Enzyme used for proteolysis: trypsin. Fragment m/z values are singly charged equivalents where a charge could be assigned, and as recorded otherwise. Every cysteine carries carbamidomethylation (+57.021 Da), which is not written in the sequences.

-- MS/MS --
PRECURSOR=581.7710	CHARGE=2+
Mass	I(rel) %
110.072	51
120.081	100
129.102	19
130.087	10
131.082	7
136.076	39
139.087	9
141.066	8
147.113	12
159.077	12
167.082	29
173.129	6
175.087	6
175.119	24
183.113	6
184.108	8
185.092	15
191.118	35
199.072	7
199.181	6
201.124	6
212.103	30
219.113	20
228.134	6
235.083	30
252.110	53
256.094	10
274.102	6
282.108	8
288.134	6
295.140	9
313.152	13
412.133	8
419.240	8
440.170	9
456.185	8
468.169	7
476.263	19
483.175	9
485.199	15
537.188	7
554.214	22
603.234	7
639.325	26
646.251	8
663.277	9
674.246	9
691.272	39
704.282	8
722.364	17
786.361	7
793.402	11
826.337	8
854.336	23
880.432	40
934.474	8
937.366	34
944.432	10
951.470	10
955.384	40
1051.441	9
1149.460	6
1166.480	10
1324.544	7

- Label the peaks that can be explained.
  175.12 (y1 +R); 419.24 (y3 +PF); 476.26 (y4 +G); 639.33 (y5 +Y); 786.36 (y6 +M(ox)); 944.43 (y8 +SA); 219.11 (b2 +FA); 722.36 (y6-CH4SO); 793.40 (y7-CH4SO); 880.43 (y8-CH4SO); 951.47 (y9-CH4SO); 288.13 (b3-H2O); 191.12 (a2); 120.08 (imm F); 136.08 (imm Y)

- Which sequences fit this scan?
  FASAM(ox)YGPFR (95%)

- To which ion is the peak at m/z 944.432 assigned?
  That's y8 at m/z 944.432, in other words the last 8 residues (SAMYGPFR), charge 1+.

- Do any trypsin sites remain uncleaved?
  Zero.